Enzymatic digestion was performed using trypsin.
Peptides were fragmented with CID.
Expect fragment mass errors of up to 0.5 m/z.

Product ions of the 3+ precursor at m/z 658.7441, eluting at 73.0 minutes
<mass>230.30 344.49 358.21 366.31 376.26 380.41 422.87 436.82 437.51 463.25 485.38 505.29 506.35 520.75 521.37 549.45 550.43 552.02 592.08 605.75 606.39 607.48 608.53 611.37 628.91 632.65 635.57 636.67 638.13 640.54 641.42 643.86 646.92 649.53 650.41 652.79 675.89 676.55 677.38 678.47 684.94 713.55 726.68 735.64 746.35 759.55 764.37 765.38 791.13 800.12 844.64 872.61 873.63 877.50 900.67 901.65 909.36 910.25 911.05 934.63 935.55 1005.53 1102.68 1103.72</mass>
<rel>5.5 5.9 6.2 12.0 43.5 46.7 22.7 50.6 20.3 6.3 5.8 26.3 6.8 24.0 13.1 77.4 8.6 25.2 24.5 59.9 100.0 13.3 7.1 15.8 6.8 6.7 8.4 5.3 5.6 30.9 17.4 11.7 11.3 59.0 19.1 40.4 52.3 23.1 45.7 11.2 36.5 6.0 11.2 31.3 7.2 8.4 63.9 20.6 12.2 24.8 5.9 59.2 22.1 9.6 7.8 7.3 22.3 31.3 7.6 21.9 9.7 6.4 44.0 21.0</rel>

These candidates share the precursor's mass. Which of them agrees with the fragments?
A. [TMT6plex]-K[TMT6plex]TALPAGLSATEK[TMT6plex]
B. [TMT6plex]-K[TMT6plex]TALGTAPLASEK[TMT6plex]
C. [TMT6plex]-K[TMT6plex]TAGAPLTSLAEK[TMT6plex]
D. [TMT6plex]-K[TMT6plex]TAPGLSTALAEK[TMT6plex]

It is A, [TMT6plex]-K[TMT6plex]TALPAGLSATEK[TMT6plex]. Totals of matched b and y ions: 25 for A, 16 for B, 11 for C and 10 for D.

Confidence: secure
Annotated peaks:
376.26 y_1+
505.29 y_2+
606.39 y_3+
677.38 y_4+
764.37 y_5+
877.50 y_6+
934.63 y_7+
1005.53 y_8+
1102.68 y_9+
552.02 y_9++
643.86 y_11++
759.55 b_3+
380.41 b_3++
872.61 b_4+
436.82 b_4++
485.38 b_5++
520.75 b_6++
549.45 b_7++
605.75 b_8++
649.53 b_9++
684.94 b_10++
735.64 b_11++
800.12 b_12++
358.21 y_1-H2O+
746.35 y_5-H2O+
640.54 b_9-H2O++
675.89 b_10-H2O++
726.68 b_11-H2O++
791.13 b_12-H2O++
844.64 a_4+
652.79 prec-H2O+++
506.35 y_2+ 13C
607.48 y_3+ 13C
678.47 y_4+ 13C
765.38 y_5+ 13C
873.63 b_4+ 13C
935.55 y_7+ 13C
1103.72 y_9+ 13C